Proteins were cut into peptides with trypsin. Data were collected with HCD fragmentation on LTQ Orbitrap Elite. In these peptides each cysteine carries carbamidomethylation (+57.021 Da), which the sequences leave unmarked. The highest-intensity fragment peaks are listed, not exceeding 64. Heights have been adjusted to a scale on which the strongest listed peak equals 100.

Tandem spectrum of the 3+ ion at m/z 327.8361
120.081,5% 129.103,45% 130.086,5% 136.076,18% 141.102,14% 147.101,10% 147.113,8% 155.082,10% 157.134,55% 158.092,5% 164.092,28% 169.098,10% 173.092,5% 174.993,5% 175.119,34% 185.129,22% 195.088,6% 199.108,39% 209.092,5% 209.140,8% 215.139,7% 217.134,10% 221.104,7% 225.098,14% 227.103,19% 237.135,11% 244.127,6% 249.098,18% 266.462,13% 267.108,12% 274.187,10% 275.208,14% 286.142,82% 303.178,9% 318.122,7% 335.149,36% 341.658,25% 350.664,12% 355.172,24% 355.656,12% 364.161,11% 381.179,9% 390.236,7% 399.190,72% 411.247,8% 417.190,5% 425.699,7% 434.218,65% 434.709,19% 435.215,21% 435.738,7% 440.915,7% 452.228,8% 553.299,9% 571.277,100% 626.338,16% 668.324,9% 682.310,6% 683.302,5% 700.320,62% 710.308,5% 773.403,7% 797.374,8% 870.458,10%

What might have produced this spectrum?
IAPEHVCR
How sure: 99%
Competing matches: none

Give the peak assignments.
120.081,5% [?] 129.103,45% [?] 130.086,5% [?] 136.076,18% [?] 141.102,14% [internal-AP-CO] 147.101,10% [?] 147.113,8% [?] 155.082,10% [?] 157.134,55% [a2+] 158.092,5% [y1-NH3+] 164.092,28% [?] 169.098,10% [internal-AP] 173.092,5% [?] 174.993,5% [?] 175.119,34% [y1+] 185.129,22% [b2+] 195.088,6% [?] 199.108,39% [internal-PE-CO] 209.092,5% [internal-PE-H2O] 209.140,8% [internal-HV-CO] 215.139,7% [?] 217.134,10% [?] 221.104,7% [?] 225.098,14% [?] 227.103,19% [internal-PE] 237.135,11% [internal-HV] 244.127,6% [?] 249.098,18% [internal-EH-H2O] 266.462,13% [y6+++] 267.108,12% [internal-EH] 274.187,10% [?] 275.208,14% [?] 286.142,82% [y4++] 303.178,9% [?] 318.122,7% [y2-NH3+] 335.149,36% [y2+] 341.658,25% [y5-H2O++] 350.664,12% [y5++] 355.172,24% [?] 355.656,12% [?] 364.161,11% [internal-PEH] 381.179,9% [?] 390.236,7% [?] 399.190,72% [y6++] 411.247,8% [?] 417.190,5% [y3-NH3+] 425.699,7% [y7-H2O++] 434.218,65% [y3+] 434.709,19% [y7++] 435.215,21% [?] 435.738,7% [?] 440.915,7% [?] 452.228,8% [?] 553.299,9% [?] 571.277,100% [y4+] 626.338,16% [?] 668.324,9% [?] 682.310,6% [y5-H2O+] 683.302,5% [?] 700.320,62% [y5+] 710.308,5% [?] 773.403,7% [?] 797.374,8% [y6+] 870.458,10% [?]